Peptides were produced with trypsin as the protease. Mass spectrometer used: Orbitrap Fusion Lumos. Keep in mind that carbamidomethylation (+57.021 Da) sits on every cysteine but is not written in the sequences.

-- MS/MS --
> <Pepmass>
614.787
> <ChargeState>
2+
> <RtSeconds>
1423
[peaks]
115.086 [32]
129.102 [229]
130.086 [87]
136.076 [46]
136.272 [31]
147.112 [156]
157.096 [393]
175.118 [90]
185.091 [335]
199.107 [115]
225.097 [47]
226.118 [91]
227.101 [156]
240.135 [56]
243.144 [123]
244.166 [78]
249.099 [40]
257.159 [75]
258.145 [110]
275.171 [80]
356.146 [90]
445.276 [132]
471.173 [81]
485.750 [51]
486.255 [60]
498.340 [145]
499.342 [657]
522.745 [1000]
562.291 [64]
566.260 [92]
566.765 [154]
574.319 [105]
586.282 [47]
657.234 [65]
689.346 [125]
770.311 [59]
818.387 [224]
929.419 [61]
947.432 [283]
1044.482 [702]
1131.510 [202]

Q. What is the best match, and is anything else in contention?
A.
- PSPEEDEGIQK 0.99

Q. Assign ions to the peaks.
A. y(1) +K at 147.112; y(2) +Q at 275.171; y(4) +GI at 445.276; y(5) +E at 574.319; y(6) +D at 689.346; y(7) +E at 818.387; y(8) +E at 947.432; y(9) +P at 1044.482; y(9)(2+) at 522.745; y(10) +S at 1131.510; y(10)(2+) at 566.260; b(2) +PS at 185.091; y(1)-H2O at 129.102; y(1)-NH3 at 130.086; y(2)-H2O at 257.159; y(2)-NH3 at 258.145; y(8)-H2O at 929.419; a(2) at 157.096; internal-PE-CO at 199.107; internal-PE at 227.101; internal-PEE at 356.146; internal-PEED at 471.173; internal-PEEDEG at 657.234

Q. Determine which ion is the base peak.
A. m/z 522.745 is identified as y(9)(2+), representing the last 9 residues (PEEDEGIQK), charge 2+.

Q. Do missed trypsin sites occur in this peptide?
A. The peptide contains none.

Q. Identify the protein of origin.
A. Protein canopy homolog 3 (CNPY3, Q9BT09), residues 256 to 266.

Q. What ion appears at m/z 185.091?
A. The peak at m/z 185.091 is assigned to b(2), which represents the first 2 residues (PS), charge 1+.